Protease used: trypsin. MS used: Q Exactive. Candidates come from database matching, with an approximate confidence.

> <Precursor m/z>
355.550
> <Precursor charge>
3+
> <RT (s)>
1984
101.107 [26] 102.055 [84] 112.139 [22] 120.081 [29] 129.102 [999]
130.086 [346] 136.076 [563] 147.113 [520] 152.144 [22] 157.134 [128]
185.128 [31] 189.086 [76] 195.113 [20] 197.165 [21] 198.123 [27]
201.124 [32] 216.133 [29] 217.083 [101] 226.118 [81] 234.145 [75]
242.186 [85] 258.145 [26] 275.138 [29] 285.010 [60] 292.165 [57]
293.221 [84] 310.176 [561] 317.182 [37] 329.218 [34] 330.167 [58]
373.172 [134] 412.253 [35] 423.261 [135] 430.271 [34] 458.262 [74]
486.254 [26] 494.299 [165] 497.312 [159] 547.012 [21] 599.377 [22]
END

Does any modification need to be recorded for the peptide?
No reportable modification.

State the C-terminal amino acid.
Lysine, i.e. K.

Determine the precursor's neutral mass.
1063.628 Da, which is the difference m/z − 1.00728 multiplied by 3.

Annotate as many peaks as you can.
147.113  y1 +K
310.176  y2 +Y
423.261  y3 +L
494.299  y4 +A
242.186  b2 +LK
329.218  b3 +S
458.262  b4 +E
129.102  y1-H2O
130.086  y1-NH3
292.165  y2-H2O
157.134  int LA-CO
185.128  int LA
189.086  int SE-CO
198.123  int KS-H2O
216.133  int KS
217.083  int SE
330.167  int SEL
101.107  imm. K
102.055  imm. E
136.076  imm. Y

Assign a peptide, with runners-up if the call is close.
LKSELALYK
Assignment confidence: 99%